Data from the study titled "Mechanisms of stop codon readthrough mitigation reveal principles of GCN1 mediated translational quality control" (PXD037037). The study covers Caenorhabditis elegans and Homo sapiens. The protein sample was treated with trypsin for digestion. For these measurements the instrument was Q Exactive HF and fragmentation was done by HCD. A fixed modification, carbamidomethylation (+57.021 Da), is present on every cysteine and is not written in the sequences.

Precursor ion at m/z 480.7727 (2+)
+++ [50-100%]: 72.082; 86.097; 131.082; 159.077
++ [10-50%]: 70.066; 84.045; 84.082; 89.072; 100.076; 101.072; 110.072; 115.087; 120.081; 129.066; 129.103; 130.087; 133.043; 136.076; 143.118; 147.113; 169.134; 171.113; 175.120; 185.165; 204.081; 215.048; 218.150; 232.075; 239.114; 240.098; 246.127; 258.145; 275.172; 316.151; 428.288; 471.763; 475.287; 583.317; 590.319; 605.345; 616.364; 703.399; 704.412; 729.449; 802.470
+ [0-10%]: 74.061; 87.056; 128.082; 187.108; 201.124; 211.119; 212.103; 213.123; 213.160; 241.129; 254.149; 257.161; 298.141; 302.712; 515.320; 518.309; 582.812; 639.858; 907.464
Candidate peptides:
* SAVLDSLQK (0.99)
Intensity explained: 55%
Protein: ATP synthase subunit d, mitochondrial (atp-5, Q17763)
Protein's organism: Caenorhabditis elegans
Order not shown by the fragments: S1-A2, S6-L7
Assigned peaks: 147.113 = y1, 275.172 = y2, 475.287 = y4, 590.319 = y5, 703.399 = y6, 802.470 = y7, 159.077 = b2, 258.145 = b3, 129.103 = y1-H2O, 130.087 = y1-NH3, 257.161 = y2-H2O, 131.082 = a2, 471.763 = prec-H2O(2+), 143.118 = internal-AV-CO, 171.113 = internal-AV, 185.165 = internal-VL-CO, 201.124 = internal-SL, 213.160 = internal-VL, 298.141 = internal-LDS-H2O, 316.151 = internal-LDS, 72.082 = immonium V, 84.045 = immonium Q-NH3, 84.082 = immonium K-NH3, 86.097 = immonium L/I, 101.072 = immonium Q